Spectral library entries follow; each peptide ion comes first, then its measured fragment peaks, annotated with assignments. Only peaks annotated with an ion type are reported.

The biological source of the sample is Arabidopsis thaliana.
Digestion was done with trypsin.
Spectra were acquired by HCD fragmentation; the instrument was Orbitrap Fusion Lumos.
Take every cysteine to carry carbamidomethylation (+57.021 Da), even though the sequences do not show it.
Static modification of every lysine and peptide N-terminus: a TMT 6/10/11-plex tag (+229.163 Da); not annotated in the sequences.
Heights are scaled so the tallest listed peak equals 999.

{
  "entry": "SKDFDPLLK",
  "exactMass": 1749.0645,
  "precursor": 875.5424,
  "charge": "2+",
  "Mz": [120.081,230.170,317.203,376.276,489.361,526.297,631.366,674.461,687.911,699.498,789.489,866.535,936.560,961.594,1051.585,1076.623,1261.722,1346.807,1374.811],
  "h": [25,435,77,365,73,108,29,55,31,868,196,55,60,76,999,23,85,29,80],
  "label": ["imm F","intact tag","b1+","y1+","y2+","b5++","b7++","b2+","b8++","y4+","b3+","prec-H2O++","b4+","y6+","b5+","y7+","b7+","a8+","b8+"]
}
Conf.: 99%

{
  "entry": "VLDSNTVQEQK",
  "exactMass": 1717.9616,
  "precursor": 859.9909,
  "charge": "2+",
  "Mz": [230.171,301.244,329.239,376.277,386.168,414.329,442.324,504.336,557.351,615.366,633.379,644.384,730.431,743.422,744.412,758.427,761.437,841.463,842.449,850.983,851.481,930.544,940.533,958.543,961.556,1058.602,1075.597,1086.598,1145.603,1162.628,1215.642,1277.655,1343.698,1373.718,1390.740],
  "h": [999,285,465,412,29,50,172,281,623,38,210,85,35,44,62,122,321,49,33,138,363,70,53,169,116,33,53,131,36,332,144,160,88,43,177],
  "label": ["intact tag","a1+","b1+","y1+","int(QEQ)","a2+","b2+","y2+","b3+","y3-H2O+","y3+","b4+","a5+","y4-H2O+","y4-NH3+","b5+","y4+","b6-H2O+","b6-NH3+","prec-H2O++","prec-NH3++","a7+","b7-H2O+","b7+","y6+","a8+","y7+","b8+","y8-NH3+","y8+","b9+","y9+","b10+","y10-NH3+","y10+"]
}
Conf.: 99%

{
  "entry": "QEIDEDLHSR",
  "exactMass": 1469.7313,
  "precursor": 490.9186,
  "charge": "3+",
  "Mz": [110.071,158.092,175.119,191.104,200.109,201.124,217.082,225.099,227.067,229.118,230.171,244.140,245.077,245.125,251.151,256.651,262.152,314.165,330.234,358.229,360.105,369.681,378.686,381.200,382.183,399.210,459.277,469.263,470.247,487.272,495.268,512.295,572.360,582.348,600.356,609.312,627.322,697.371,715.382,738.355,756.363,844.424,853.380,854.372,871.390,941.445,959.451,1072.533],
  "h": [236,28,191,43,257,32,30,47,26,35,818,24,78,36,53,119,372,50,64,419,44,62,27,34,54,517,190,24,37,999,31,330,41,25,189,28,254,23,529,75,147,85,43,38,203,31,367,31],
  "label": ["imm H","y1-NH3+","y1+","y3-H2O++","y3++","int(ID-CO)","int(DE-CO)","int(HS)","int(DE-H2O)","int(ID)","intact tag","y2-H2O+","int(DE)","y2-NH3+","int(LH)","y4++","y2+","y5++","a1+","b1+","int(DED)","y6-H2O++","y6++","y3-H2O+","y3-NH3+","y3+","a2+","b2-H2O+","b2-NH3+","b2+","y4-NH3+","y4+","a3+","b3-H2O+","b3+","y5-H2O+","y5+","b4-H2O+","b4+","y6-H2O+","y6+","b5+","y7-H2O+","y7-NH3+","y7+","b6-H2O+","b6+","b7+"]
}
Conf.: 99%

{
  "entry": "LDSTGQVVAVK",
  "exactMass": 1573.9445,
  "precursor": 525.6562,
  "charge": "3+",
  "Mz": [143.118,171.113,171.149,186.087,199.144,230.170,315.259,343.254,376.276,430.288,458.281,475.345,527.304,545.315,546.382,618.369,628.350,645.451,646.362,703.383,744.517,803.448,831.442,902.516,930.510],
  "h": [42,52,26,95,24,255,41,41,686,30,63,521,33,53,813,39,32,332,216,200,55,134,999,54,323],
  "label": ["int(VA-CO)","int(VA)","int(VV-CO)","int(GQ)","int(VV)","intact tag","a1+","b1+","y1+","a2+","b2+","y2+","b3-H2O+","b3+","y3+","a4+","b4-H2O+","y4+","b4+","b5+","y5+","a6+","b6+","a7+","b7+"]
}
Conf.: 99%

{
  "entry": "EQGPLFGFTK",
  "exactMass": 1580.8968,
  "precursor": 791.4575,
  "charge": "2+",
  "Mz": [120.081,230.170,331.218,359.214,376.277,459.279,477.325,487.272,516.299,544.295,624.394,681.416,726.437,754.432,782.457,782.949,828.484,873.507,901.500,958.523,1038.622,1095.644,1105.588,1223.694],
  "h": [127,999,152,368,655,77,313,351,62,211,137,342,179,266,78,157,240,122,287,202,204,295,161,197],
  "label": ["imm F","intact tag","a1+","b1+","y1+","a2+","y2+","b2+","a3+","b3+","y3+","y4+","a5+","b5+","prec-H2O++","prec-NH3++","y5+","a6+","b6+","b7+","y7+","y8+","b8+","y9+"]
}
Conf.: 99%

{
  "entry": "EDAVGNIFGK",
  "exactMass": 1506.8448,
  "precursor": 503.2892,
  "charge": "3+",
  "Mz": [120.081,172.072,177.102,205.097,230.170,290.687,331.219,359.213,376.276,433.298,474.241,497.614,517.283,545.277,563.340,580.366,616.352,626.335,644.345,693.450,701.367,787.415,815.410,900.501,911.468,928.494],
  "h": [393,70,42,18,175,60,14,33,324,999,180,17,27,441,104,893,65,14,343,39,347,155,902,33,12,94],
  "label": ["imm F","int(GN)","int(FG-CO)","int(FG)","intact tag","y3++","a1+","b1+","y1+","y2+","b2+","prec-NH3+++","a3+","b3+","y3-NH3+","y3+","a4+","b4-H2O+","b4+","y4+","b5+","a6+","b6+","a7+","b7-NH3+","b7+"]
}
Conf.: 99%